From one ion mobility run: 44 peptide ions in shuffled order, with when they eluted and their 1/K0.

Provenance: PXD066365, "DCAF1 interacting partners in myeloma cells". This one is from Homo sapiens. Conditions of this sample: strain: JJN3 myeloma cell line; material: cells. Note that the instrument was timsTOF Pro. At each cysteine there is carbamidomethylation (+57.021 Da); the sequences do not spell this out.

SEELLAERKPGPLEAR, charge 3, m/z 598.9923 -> 1/K0 0.824, RT 50.1 min
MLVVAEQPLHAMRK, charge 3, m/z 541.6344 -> 1/K0 0.815, RT 56.6 min
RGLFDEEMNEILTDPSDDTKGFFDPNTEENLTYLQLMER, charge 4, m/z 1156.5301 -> 1/K0 0.993, RT 111.6 min
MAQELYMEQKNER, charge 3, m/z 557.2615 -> 1/K0 0.817, RT 42.9 min
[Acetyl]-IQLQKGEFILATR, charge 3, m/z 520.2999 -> 1/K0 0.792, RT 79.3 min
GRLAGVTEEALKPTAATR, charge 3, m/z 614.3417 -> 1/K0 0.864, RT 50.7 min
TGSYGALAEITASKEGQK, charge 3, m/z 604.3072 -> 1/K0 0.879, RT 58.1 min
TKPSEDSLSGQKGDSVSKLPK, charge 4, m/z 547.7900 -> 1/K0 0.828, RT 38.3 min
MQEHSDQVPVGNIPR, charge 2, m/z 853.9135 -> 1/K0 1.070, RT 49.7 min
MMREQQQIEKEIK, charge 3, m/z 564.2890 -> 1/K0 0.814, RT 42.9 min
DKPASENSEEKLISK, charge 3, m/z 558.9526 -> 1/K0 0.809, RT 35.7 min
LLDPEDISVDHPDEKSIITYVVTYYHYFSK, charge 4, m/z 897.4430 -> 1/K0 1.044, RT 110.8 min
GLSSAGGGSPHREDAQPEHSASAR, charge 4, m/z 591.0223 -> 1/K0 0.859, RT 13.0 min
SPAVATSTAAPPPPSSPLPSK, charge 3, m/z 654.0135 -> 1/K0 0.821, RT 60.7 min
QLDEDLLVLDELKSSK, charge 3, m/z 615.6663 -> 1/K0 0.899, RT 93.1 min
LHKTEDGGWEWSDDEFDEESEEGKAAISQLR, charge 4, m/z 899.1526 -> 1/K0 1.001, RT 91.4 min
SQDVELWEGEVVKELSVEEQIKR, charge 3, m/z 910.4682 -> 1/K0 1.095, RT 99.1 min
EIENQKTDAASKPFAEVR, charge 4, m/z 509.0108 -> 1/K0 0.848, RT 44.7 min
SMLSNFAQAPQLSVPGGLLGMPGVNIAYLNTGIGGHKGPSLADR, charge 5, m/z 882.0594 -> 1/K0 1.054, RT 109.6 min
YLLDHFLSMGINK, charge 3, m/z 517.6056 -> 1/K0 0.783, RT 97.2 min
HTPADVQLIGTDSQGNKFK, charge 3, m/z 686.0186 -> 1/K0 0.964, RT 54.1 min
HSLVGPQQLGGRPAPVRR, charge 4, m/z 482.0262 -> 1/K0 0.776, RT 40.6 min
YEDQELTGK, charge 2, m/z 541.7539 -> 1/K0 0.850, RT 36.7 min
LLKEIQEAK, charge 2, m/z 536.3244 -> 1/K0 0.873, RT 38.3 min
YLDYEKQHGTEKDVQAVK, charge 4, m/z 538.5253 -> 1/K0 0.798, RT 40.0 min
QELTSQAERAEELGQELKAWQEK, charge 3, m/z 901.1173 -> 1/K0 1.107, RT 86.9 min
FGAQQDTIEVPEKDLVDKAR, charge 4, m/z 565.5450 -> 1/K0 0.822, RT 69.5 min
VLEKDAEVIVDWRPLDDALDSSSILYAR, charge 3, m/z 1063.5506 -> 1/K0 1.101, RT 106.8 min
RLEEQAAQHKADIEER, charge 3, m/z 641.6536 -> 1/K0 0.889, RT 32.8 min
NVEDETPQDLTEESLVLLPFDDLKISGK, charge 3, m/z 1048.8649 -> 1/K0 1.060, RT 110.6 min
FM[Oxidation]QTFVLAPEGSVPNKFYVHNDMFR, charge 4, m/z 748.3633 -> 1/K0 0.988, RT 93.4 min
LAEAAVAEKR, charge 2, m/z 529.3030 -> 1/K0 0.886, RT 15.0 min
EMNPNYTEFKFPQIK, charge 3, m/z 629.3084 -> 1/K0 0.891, RT 85.7 min
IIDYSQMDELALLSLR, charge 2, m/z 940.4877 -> 1/K0 1.114, RT 108.6 min
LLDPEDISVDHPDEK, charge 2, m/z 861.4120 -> 1/K0 1.099, RT 67.5 min
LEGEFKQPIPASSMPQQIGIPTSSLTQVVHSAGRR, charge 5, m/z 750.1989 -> 1/K0 0.952, RT 91.1 min
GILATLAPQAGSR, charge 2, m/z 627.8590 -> 1/K0 0.905, RT 70.0 min
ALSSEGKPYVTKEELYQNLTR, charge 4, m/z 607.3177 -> 1/K0 0.853, RT 67.6 min
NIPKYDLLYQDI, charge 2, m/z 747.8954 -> 1/K0 0.988, RT 93.3 min
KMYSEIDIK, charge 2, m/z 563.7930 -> 1/K0 0.861, RT 46.7 min
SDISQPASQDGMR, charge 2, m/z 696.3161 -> 1/K0 0.916, RT 39.4 min
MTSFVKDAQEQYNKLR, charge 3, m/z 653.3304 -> 1/K0 0.911, RT 68.9 min
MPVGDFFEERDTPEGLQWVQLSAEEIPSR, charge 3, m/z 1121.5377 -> 1/K0 1.099, RT 106.8 min
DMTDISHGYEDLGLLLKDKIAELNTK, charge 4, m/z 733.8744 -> 1/K0 0.937, RT 106.8 min